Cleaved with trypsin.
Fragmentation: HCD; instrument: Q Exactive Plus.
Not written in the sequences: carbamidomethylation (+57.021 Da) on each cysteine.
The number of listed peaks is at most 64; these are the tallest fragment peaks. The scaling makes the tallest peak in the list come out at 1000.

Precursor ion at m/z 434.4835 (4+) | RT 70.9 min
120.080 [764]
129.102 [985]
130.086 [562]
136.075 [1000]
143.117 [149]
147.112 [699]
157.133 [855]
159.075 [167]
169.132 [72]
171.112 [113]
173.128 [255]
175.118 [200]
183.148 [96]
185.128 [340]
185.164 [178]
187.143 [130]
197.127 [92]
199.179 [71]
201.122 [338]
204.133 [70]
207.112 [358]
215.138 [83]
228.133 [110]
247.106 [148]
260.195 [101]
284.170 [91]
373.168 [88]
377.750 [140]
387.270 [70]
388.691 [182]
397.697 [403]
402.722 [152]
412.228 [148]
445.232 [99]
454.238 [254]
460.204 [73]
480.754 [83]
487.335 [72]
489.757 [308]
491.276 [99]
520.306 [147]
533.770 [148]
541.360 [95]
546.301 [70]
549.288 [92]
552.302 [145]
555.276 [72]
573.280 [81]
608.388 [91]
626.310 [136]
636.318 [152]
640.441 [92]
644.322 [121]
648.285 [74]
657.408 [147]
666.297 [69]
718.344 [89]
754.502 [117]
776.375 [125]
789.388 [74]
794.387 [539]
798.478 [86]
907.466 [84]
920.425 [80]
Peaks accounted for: y1-H2O 129.10, y1-NH3 130.09, y1 147.11, b2 159.08, y2 284.17, b4 373.17, y8-H2O++ 388.69, y8++ 397.70, y4 412.23, y9-H2O++ 445.23, y9++ 454.24, b5 460.20, y10-H2O++ 480.75, y10++ 489.76, y11++ 546.30, y5 549.29, b6-H2O 555.28, b6 573.28, b7-H2O 626.31, y6 636.32, b7 644.32, y8-H2O 776.38, y8 794.39, y9 907.47
Putative peptide: TGVDSLAIAIGTSHGAHK
How sure: very high, 99%
Mods: none
Monoisotopic mass: 1733.9060 Da
Intensity explained: 43%
Stretches of unproven order: T1-G2, V3-D4, G11-T12, G15-A16